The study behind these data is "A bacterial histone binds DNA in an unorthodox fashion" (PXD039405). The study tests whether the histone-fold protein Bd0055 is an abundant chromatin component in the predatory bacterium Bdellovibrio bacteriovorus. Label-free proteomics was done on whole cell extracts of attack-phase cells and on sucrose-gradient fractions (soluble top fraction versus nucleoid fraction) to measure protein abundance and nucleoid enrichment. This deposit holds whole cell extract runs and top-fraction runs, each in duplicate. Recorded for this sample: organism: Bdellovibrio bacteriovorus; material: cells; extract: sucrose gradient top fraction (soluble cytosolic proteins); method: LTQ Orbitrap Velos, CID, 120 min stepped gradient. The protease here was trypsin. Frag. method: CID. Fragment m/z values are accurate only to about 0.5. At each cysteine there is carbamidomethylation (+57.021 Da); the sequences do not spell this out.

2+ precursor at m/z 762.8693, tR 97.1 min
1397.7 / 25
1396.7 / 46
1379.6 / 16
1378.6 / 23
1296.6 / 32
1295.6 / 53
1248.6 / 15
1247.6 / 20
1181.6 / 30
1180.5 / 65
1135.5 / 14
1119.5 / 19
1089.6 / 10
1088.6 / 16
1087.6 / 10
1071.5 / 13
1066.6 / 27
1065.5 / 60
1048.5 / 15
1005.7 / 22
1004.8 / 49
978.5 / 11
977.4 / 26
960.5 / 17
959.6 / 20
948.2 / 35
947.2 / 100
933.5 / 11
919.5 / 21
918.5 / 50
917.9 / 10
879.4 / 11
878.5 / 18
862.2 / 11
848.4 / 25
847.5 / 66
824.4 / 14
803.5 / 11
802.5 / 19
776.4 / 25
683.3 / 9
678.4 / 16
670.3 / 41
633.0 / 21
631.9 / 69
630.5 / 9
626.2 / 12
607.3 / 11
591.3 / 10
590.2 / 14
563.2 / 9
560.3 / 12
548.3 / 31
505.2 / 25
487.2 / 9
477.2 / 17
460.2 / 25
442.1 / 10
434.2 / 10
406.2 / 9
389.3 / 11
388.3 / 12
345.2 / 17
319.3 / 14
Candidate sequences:
  KTN(deam)DFAAEVAAQMK - 0.98
PTMs: deamidation on N3
Formula: C65H105N17O23S
Theoretical neutral mass: 1523.7290 Da
Explained intensity: 57%
Bonds covered: 13 of 13
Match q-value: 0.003
Protein match: Elongation factor Ts (tsf, P61331)
Organism: Bdellovibrio bacteriovorus
Identified fragments: y8 = 847.5 | y11 = 1180.5 | y10 = 1065.5 | y12 = 1295.6 | y9 = 918.5 | y13 = 1396.7 | y12 isotope = 1296.6 | y5 = 548.3 | y11 isotope = 1181.6 | y10 isotope = 1066.6 | b9 = 977.4 | y13 isotope = 1397.7 | b4 = 460.2 | y7 = 776.4 | y8 isotope = 848.4 | b13 = 1378.6 | y9 isotope = 919.5 | b12 = 1247.6 | b11 = 1119.5 | b8 = 878.5 | y4 = 477.2 | b3 = 345.2 | b6 = 678.4 | b12 isotope = 1248.6 | b10 = 1048.5 | b5-NH3 = 590.2 | y3-H2O = 388.3 | b11^2 = 560.3 | b5 = 607.3 | b9 isotope = 978.5 | b8 isotope = 879.4 | b4-H2O = 442.1 | y3 = 406.2